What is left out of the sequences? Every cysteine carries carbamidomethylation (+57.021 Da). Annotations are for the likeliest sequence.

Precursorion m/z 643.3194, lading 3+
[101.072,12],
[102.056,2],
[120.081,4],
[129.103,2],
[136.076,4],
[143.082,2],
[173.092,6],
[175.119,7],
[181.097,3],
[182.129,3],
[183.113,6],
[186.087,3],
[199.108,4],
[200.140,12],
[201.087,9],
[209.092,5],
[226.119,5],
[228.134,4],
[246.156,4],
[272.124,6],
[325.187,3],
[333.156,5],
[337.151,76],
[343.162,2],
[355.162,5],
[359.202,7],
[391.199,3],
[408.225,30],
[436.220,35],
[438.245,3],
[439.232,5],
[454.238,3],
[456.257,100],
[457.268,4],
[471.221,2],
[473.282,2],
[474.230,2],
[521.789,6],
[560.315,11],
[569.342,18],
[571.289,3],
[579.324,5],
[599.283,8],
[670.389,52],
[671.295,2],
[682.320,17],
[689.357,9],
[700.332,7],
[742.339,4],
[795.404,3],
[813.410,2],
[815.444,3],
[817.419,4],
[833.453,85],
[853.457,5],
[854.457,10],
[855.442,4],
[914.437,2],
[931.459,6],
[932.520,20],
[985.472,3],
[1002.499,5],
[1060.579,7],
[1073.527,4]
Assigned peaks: {"y1 +R": 175.119, "y2 +A": 246.156, "y4 +NI": 473.282, "y5 +S": 560.315, "y6 +E": 689.357, "y7 +Q": 817.419, "y8 +N": 931.459, "y9 +A": 1002.499, "y10 +A": 1073.527, "b2 +AE": 201.087, "b3 +A": 272.124, "b4 +A": 343.162, "b7 +EQA": 671.295, "b8 +A": 742.339, "y4-NH3": 456.257, "y8-NH3": 914.437, "y9-NH3": 985.472, "a2": 173.092, "Imm-Q": 101.072, "Imm-E": 102.056}
Peptide: AEAAEQAALAANQESNIAR (0.99)
Mods: none
Molecular formula: C78H130N26O31
Theoretical neutral mass: 1926.9395 Da
Error: -1.6 ppm
Cleavages seen: 14 of 18
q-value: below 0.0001
From protein: Junctophilin-2 (JPH2, Q9BR39)
Observed mass: 1926.936 Da
Residues the ladder does not order: A1-E2, E5-A7, N16-I17
Apparently also in the isolation window: EPQVYTLPPSR/2 at m/z 643.84, with b3 355.162, y3 359.202, y5 569.342, y6 670.389, y7 833.453, y8 932.520, y9 1060.579

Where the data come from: Species sampled: Homo sapiens. Enzymatic digestion was performed using trypsin. Precursor fragmentation: HCD.